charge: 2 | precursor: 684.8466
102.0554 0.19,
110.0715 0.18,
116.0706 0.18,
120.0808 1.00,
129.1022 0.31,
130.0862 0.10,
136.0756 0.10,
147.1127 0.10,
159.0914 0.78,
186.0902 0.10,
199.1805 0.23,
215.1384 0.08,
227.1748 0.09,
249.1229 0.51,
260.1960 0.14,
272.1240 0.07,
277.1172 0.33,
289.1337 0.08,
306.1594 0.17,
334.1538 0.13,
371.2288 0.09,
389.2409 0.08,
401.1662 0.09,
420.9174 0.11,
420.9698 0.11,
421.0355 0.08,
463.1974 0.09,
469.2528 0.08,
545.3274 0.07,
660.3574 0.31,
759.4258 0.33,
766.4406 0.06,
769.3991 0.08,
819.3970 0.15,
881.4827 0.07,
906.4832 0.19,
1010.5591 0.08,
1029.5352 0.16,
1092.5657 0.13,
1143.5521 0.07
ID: FEWFVN[+0.9840]GVELK
ID confidence: 0.99
PTMs: deamidation on N6; Chemical formula: C67H93N13O18; Calculated mass: 1367.6762 Da; Explained intensity: 71%; Bonds covered: 8 of 10; Protein match: LOW QUALITY PROTEIN: titin (LOC103524768, A0A3Q0IN52); Protein positions: 2540-2550; Precursor neutral mass: 1367.679 Da; Residues whose order the peaks leave open: F1-E2, G7-V8
Ions assigned:
immonium E	102.0554
immonium F	120.0808
y1-H2O	129.1022
y1-NH3	130.0862
y1	147.1127
immonium W	159.0914
a2	249.1229
y2	260.1960
internal-VN[+0.9840]G	272.1240
b2	277.1172
internal-WF-CO	306.1594
internal-WF	334.1538
y3-H2O	371.2288
y3	389.2409
internal-N[+0.9840]GVE	401.1662
b3	463.1974
y5	545.3274
y6	660.3574
y7	759.4258
y8	906.4832
y9	1092.5657

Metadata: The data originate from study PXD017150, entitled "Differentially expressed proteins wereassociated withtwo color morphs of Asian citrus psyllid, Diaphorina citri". Species sampled: Diaphorina citri. Enzyme: trypsin. The experiment used Q Exactive as its mass spectrometer.